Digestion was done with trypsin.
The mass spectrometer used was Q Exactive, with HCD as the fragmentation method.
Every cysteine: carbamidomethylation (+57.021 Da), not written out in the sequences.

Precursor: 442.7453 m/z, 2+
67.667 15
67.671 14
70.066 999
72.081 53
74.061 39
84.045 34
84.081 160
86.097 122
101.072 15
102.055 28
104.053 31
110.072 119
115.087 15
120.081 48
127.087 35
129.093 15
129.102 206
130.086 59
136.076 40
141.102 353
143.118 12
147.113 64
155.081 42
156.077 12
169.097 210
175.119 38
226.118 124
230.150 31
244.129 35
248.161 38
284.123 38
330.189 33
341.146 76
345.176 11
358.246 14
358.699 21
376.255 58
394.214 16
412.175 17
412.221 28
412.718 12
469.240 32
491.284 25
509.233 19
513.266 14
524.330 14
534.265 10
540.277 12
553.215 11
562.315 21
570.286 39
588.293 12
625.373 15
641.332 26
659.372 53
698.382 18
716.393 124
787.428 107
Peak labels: 70.07 [imm. P]; 74.06 [imm. T]; 84.08 [imm. K-NH3]; 127.09 [internal-GP-CO]; 129.10 [y1-H2O+]; 130.09 [y1-NH3+]; 141.10 [a2+]; 147.11 [y1+]; 155.08 [internal-GP]; 169.10 [b2+]; 226.12 [b3+]; 230.15 [y2-H2O+]; 244.13 [internal-DK]; 248.16 [y2+]; 284.12 [internal-PAD]; 330.19 [y6++]; 341.15 [internal-GPAD]; 345.18 [internal-DKT]; 358.25 [y3-H2O+]; 358.70 [y7++]; 376.26 [y3+]; 412.22 [internal-PADK]; 491.28 [y4+]; 509.23 [b6+]; 513.27 [internal-PADKT]; 562.32 [y5+]; 659.37 [y6+]; 698.38 [y7-H2O+]; 716.39 [y7+]; 787.43 [y8+]
ID: PAGPADKTK
Est. probability: 0.99
Modifications: none
Elemental formula: C38H65N11O13
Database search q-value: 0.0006